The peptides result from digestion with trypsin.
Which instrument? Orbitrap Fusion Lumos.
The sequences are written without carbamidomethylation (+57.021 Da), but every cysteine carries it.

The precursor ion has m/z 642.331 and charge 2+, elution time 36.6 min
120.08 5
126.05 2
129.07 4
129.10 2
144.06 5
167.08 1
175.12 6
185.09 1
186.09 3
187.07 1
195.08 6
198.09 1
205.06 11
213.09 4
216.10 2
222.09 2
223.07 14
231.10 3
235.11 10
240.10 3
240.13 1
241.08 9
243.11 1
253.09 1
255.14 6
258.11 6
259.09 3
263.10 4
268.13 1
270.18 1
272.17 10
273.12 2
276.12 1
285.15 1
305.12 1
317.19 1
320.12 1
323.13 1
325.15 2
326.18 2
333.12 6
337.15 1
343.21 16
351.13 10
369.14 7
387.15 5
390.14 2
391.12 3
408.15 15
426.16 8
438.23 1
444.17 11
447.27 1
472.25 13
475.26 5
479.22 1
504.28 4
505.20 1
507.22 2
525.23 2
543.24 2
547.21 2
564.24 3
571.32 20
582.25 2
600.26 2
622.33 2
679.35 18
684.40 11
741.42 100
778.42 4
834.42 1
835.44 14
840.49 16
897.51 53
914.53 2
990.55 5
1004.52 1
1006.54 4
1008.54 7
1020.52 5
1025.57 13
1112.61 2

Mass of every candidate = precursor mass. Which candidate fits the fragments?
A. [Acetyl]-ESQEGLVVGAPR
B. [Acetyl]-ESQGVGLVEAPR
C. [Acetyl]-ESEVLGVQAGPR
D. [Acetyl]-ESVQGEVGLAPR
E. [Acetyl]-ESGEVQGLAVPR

B fits best. Count the b and y ions that match: 8 for A, 16 for B, 5 for C, 8 for D and 5 for E.

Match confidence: 0.85
Ion assignments: 144.06: a1, 175.12: y1, 186.09: QG internal, 198.09: SQ-H2O internal, 216.10: SQ internal, 231.10: a2, 241.08: b2-H2O, 255.14: y2-NH3, 259.09: b2, 270.18: VGL internal, 272.17: y2, 273.12: SQG internal, 285.15: QGV internal, 326.18: y3-NH3, 343.21: y3, 369.14: b3-H2O, 387.15: b3, 426.16: b4-H2O, 444.17: b4, 472.25: y4, 504.28: y10-H2O++, 525.23: b5-H2O, 543.24: b5, 571.32: y5, 582.25: b6-H2O, 600.26: b6, 684.40: y6, 741.42: y7, 840.49: y8, 897.51: y9, 1008.54: y10-NH3, 1025.57: y10, 1112.61: y11